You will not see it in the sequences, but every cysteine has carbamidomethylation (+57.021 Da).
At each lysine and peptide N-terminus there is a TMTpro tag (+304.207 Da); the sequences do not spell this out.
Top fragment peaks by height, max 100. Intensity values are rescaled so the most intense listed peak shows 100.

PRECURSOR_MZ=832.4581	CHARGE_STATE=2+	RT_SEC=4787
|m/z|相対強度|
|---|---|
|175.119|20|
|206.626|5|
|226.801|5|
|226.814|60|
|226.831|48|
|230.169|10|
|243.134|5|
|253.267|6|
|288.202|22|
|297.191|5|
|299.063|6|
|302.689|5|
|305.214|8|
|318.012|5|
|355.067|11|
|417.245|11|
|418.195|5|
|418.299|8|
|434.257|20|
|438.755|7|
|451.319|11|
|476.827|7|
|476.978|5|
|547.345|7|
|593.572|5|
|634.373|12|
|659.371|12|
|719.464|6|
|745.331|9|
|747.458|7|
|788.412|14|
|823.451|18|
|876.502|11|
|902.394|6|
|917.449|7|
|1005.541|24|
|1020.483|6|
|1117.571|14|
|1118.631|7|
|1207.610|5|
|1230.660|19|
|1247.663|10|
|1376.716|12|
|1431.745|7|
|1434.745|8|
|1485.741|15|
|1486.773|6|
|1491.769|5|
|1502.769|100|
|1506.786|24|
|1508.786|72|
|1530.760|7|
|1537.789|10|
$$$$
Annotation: 175.119 is y1 | 288.202 is y2 | 417.245 is y3 | 659.371 is y5 | 788.412 is y6 | 917.449 is y7 | 1117.571 is y9 | 1230.660 is y10 | 434.257 is b1 | 547.345 is b2 | 634.373 is b3 | 747.458 is b4 | 876.502 is b5 | 1005.541 is b6 | 1118.631 is b7 | 1247.663 is b8 | 1376.716 is b9 | 719.464 is a4 | 823.451 is precursor-H2O++ | 305.214 is tag ion
Top candidate: ELSLEEIEEIR - 99%
Modified residues: only the fixed ones | Formula: C66[13C]7H123N15[15N]2O26 | Explained intensity: 34% | Backbone bonds with an ion: 10 of 10 | Residues whose order the peaks leave open: none

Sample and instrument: Proteins were cut into peptides with trypsin. Which instrument? Orbitrap Fusion Lumos.